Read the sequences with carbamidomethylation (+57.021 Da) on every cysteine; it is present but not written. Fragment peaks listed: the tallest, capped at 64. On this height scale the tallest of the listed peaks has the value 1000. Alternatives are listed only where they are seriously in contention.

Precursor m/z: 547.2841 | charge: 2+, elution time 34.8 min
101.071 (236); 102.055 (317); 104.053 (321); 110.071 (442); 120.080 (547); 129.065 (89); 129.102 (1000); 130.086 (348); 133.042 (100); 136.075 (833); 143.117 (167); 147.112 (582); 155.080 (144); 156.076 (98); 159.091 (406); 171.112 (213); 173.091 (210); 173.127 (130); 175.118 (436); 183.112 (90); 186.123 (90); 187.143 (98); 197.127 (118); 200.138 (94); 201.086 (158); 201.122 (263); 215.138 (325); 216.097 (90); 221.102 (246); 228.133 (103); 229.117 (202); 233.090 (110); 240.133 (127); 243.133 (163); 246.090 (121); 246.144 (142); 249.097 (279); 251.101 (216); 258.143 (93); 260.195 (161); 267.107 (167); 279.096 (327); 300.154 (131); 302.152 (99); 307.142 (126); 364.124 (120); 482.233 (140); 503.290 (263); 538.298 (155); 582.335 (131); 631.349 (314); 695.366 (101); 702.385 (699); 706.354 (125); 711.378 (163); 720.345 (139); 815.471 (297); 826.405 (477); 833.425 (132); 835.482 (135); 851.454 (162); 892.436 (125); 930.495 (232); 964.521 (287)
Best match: YDIAQSLQR
How sure: very high, 99%
Modifications: none | Calculated mass: 1092.5564 Da | Error: -2.5 ppm | Matched intensity: 27% | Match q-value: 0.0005 | Neutral mass: 1092.554 Da | Peptide ends: one end was not made by the enzyme
Fragment matches: 136.075 immonium Y, 702.385 y6, 175.118 y1, 279.096 b2, 631.349 y5, 815.471 y7, 503.290 y4, 101.071 immonium Q, 930.495 y8, 251.101 a2, 300.154 internal DIA

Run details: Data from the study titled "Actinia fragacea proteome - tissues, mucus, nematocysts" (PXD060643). Organism(s): Actinia fragacea. Experimental condition: extract: SDT buffer protein extract, trypsin digest. The proteins were cleaved with trypsin. Which instrument and fragmentation? Q Exactive HF and HCD.